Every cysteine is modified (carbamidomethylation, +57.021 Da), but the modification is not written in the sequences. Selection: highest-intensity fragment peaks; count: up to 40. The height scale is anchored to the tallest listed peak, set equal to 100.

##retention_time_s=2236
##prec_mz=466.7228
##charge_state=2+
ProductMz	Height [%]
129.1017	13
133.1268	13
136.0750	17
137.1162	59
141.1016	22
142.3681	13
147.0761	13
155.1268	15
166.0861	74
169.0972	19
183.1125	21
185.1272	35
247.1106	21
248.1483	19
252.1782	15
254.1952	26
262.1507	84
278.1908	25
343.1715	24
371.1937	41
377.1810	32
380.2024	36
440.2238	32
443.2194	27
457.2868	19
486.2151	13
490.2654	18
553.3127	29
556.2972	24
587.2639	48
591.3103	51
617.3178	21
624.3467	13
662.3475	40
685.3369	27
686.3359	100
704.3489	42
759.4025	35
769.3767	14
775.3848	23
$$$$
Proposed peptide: VM(+15.99)VTDADR(+10.01)
P(correct): 99%
Calculated monoisotopic mass: 931.4309 Da
Precursor mass error: +0.2 ppm
Matched intensity: 23%
Backbone bonds with an ion: 5 of 7
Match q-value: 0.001
From protein: General transcription factor II-I (GTF2I, P78347)
Location: 199-206
Ion assignments: y1 = 185.1272, y3 = 371.1937, y4 = 486.2151, y5 = 587.2639, y6 = 686.3359, b2 = 247.1106, b2-CH4SO = 183.1125

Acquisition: Source species: Homo sapiens. The sample: strain: HEK293T; material: cells; extract: FLAG pull-down of PP7-tagged RNA. Proteolysis was carried out with trypsin. Precursors were fragmented using HCD; instrument: Orbitrap Fusion.